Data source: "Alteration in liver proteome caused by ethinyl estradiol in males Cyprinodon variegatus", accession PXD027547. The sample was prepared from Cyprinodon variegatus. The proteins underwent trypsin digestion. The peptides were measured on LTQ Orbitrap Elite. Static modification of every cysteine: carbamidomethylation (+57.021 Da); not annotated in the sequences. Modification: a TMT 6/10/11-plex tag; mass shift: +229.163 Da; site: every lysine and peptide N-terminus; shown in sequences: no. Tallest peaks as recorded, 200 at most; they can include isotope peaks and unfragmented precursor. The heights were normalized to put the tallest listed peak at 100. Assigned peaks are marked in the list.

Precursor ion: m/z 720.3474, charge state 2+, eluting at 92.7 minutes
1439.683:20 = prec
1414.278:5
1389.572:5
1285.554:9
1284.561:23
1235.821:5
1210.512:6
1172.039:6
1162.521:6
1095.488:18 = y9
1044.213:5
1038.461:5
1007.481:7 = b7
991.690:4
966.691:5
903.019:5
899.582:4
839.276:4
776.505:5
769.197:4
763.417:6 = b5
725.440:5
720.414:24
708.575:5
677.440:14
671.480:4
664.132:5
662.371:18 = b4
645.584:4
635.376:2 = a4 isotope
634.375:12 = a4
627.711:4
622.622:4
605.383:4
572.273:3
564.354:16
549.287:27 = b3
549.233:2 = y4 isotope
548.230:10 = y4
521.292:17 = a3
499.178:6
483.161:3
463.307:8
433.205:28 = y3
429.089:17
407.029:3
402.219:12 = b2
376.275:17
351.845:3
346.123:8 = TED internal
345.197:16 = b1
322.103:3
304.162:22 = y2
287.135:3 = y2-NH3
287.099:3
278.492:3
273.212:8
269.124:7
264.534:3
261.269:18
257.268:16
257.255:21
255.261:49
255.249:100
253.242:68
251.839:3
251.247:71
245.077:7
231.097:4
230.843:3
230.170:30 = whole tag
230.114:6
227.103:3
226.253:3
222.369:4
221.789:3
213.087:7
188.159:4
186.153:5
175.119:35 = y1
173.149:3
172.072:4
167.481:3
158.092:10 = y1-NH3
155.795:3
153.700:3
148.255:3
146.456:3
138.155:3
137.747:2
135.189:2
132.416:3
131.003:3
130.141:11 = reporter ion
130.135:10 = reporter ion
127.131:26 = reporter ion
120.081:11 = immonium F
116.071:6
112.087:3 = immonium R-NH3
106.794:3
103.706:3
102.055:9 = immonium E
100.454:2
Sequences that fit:
1. DGFLTEDEER [99%]
Monoisotopic mass: 1438.6779 Da
Share of listed intensity explained: 34%
Cleavages seen: 9 of 9
Measured neutral mass: 1438.680 Da